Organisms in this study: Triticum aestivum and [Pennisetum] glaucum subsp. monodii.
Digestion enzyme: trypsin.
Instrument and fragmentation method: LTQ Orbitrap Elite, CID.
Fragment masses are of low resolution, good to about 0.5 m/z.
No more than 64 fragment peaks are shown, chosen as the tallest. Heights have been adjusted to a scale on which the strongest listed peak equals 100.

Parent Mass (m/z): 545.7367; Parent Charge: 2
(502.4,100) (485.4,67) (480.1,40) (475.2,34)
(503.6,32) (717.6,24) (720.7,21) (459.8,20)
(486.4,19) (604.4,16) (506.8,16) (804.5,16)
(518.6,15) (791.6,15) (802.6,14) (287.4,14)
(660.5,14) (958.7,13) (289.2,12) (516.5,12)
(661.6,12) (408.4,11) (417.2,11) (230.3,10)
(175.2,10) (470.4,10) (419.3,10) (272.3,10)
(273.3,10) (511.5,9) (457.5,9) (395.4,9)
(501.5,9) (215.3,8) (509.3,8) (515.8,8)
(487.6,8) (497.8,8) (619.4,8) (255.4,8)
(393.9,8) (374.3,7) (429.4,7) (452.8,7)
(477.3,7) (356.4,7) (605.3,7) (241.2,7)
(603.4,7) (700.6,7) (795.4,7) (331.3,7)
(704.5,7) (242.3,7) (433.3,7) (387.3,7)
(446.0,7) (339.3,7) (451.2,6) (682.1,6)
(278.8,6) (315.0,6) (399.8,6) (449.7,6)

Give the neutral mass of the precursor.
(m/z − 1.00728) × 2 = 1089.459 Da.

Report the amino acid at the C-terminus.
Asparagine [N].

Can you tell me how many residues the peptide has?
Residues: 11.

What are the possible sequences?
  GGGDSGGQWRN, probability 99%

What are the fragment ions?
y_2 (289.2); y_3 (475.2); y_4 (603.4); y_5 (660.5); y_6 (717.6); y_7 (804.5); b_4 (287.4); b_5 (374.3); b_9 (802.6); b_10 (958.7); y_2-NH3 (272.3); y_3-H2O (457.5); y_6-NH3 (700.6); b_5-H2O (356.4); b_7-H2O (470.4); b_10^2 or y_9-H2O^2 (480.1)